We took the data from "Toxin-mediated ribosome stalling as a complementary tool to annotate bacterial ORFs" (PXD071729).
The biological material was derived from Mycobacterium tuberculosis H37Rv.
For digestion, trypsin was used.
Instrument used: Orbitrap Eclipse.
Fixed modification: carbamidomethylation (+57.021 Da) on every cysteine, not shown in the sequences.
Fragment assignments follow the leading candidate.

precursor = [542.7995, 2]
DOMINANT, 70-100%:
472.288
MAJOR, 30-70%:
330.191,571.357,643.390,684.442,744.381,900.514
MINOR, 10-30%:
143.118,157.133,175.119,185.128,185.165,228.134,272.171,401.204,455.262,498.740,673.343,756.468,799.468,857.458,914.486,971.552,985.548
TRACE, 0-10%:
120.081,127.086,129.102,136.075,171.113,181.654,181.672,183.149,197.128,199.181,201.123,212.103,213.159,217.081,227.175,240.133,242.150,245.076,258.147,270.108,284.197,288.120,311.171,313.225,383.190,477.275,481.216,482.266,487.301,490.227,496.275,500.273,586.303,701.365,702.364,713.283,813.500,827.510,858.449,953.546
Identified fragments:
- 143.118: a2
- 171.113: b2
- 175.119: y1
- 228.134: b3
- 586.303: y5
- 673.343: y6
- 744.381: y7
- 857.458: y8
- 914.486: y9
Call: VAGLASGPAWR [near certain]
Monoisotopic mass: 1083.5825 Da; Error: +1.8 ppm; Neutral mass: 1083.584 Da; Order taken from the database: V1-A2, G7-W10
Likely interfering peptide: IATDLVPVTR, charge 2, m/z 542.82; its peaks: b2 185.128, b4 401.204, y4 472.288, y5 571.357, y6 684.442, y7 799.468, y8 900.514, y9 971.552